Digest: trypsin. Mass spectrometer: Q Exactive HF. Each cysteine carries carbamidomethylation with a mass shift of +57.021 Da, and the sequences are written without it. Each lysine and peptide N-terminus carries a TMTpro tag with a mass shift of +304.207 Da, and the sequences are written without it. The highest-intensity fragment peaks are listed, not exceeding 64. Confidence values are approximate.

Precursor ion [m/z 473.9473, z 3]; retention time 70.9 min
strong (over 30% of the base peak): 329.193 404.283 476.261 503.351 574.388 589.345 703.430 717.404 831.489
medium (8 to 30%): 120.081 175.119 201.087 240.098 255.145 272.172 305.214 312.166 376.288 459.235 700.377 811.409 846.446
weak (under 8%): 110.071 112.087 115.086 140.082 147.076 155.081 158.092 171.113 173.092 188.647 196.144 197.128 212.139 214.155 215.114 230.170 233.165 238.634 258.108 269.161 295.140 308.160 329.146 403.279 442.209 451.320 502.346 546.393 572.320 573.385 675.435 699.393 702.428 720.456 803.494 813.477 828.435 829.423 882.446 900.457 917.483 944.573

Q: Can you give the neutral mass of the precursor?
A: 1418.820 Da, the result of (m/z minus 1.00728) times 3.

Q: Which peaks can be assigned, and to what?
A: y1 +R 175.119, y2 +P 272.172, y3 +G 329.193, y4 +F 476.261, y4²⁺ 238.634, y5 +L 589.345, y6 +Q 717.404, y7 +E 846.446, y8 +A 917.483, b1 +V 404.283, b2 +V 503.351, b3 +A 574.388, b4 +E 703.430, b5 +Q 831.489, b6 +L 944.573, y1-NH3 158.092, y2-NH3 255.145, y3-NH3 312.166, y4-NH3 459.235, y5-NH3 572.320, y6-NH3 700.377, y7-H2O 828.435, y7-NH3 829.423, y8-NH3 900.457, b5-H2O 813.477, a1 376.288, a3 546.393, a4 675.435, a5 803.494, internal GP 155.081, internal VA 171.113, internal AE-CO 173.092, internal AE 201.087, internal EQ-H2O 240.098, internal EQ 258.108, internal AEQ 329.146, immonium R-NH3 112.087, immonium F 120.081, cleaved tag 305.214

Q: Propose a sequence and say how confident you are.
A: VVAEQLFGPR, probability 0.99

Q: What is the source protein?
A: Retinaldehyde-binding protein 1 (Rlbp1, A6JC48), residues 300 to 309.

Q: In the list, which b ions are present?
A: b1, b2, b3, b4, b5 and b6.